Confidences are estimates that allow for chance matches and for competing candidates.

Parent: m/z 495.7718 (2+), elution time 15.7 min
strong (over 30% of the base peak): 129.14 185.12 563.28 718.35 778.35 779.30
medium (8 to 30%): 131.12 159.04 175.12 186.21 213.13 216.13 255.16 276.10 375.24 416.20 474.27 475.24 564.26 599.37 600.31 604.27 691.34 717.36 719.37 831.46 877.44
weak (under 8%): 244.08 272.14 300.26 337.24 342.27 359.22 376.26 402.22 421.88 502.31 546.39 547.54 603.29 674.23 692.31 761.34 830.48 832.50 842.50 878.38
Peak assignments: 175.12 y_1+, 185.12 a_2+, 213.13 b_2+, 255.16 y_2-NH3+, 300.26 b_3+, 337.24 y_6-H2O++, 342.27 y_3-NH3+, 359.22 y_3+, 416.20 y_4+, 546.39 y_5-NH3+, 563.28 y_5+, 564.26 y_5+ M+1, 674.23 y_6-NH3+, 691.34 y_6+, 692.31 y_6+ M+1, 719.37 b_7+, 761.34 y_7-NH3+, 778.35 y_7+, 779.30 y_7+ M+1, 877.44 y_8+, 878.38 y_8+ M+1
Leading candidate: LVSQFGSPR
Estimated confidence: confident, 99%
Modified residues: none; Formula: C44H71N13O13; Calculated monoisotopic mass: 989.5294 Da; Backbone bonds with an ion: 8 of 8; Measured neutral mass: 989.529 Da; Order taken from the database: none

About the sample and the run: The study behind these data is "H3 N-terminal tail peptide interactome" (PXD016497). Sample source (organism): Xenopus laevis. Experimental condition: material: egg extract; extract: biotinylated H3.3 N-terminal tail peptide pull-down, streptavidin beads. Proteolysis was carried out with trypsin. Instrument and fragmentation method: Orbitrap Fusion, HCD. Low-resolution MS/MS; allow 0.5 m/z on fragment masses.